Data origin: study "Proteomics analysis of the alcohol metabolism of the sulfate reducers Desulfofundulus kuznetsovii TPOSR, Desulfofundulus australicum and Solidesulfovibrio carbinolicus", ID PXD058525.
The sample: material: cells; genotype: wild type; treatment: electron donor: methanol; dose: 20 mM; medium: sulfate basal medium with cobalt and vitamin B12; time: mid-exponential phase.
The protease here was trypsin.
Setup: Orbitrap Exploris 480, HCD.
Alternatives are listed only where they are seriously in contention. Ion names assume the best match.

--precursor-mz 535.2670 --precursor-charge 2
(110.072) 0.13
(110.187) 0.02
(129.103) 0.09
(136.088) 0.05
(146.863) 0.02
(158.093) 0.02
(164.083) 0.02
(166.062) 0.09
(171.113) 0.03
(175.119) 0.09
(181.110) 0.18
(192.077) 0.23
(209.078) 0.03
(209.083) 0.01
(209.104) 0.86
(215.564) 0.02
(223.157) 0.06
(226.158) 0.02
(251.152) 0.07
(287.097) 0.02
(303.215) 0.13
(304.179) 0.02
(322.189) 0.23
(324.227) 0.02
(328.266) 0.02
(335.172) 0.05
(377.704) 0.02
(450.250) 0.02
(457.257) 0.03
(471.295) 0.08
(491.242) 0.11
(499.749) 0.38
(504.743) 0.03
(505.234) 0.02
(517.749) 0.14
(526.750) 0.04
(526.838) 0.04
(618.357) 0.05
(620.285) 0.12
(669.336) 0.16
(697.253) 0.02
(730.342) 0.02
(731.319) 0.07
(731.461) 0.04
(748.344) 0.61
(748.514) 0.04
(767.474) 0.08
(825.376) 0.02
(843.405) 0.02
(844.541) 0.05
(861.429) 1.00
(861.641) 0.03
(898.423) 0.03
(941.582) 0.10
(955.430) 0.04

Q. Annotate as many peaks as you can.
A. 175.119 is y1, 491.242 is y4, 620.285 is y5, 748.344 is y6, 861.429 is y7, 499.749 is y8²⁺, 209.104 is b2, 322.189 is b3, 450.250 is b4, 158.093 is y1-NH3, 731.319 is y6-NH3, 304.179 is b3-H2O, 181.110 is a2, 526.750 is precursor-NH3²⁺, 223.157 is internal HL-CO, 251.152 is internal HL, 110.072 is imm H

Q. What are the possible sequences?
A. {"AHLQENMAR": "confident, 99%"}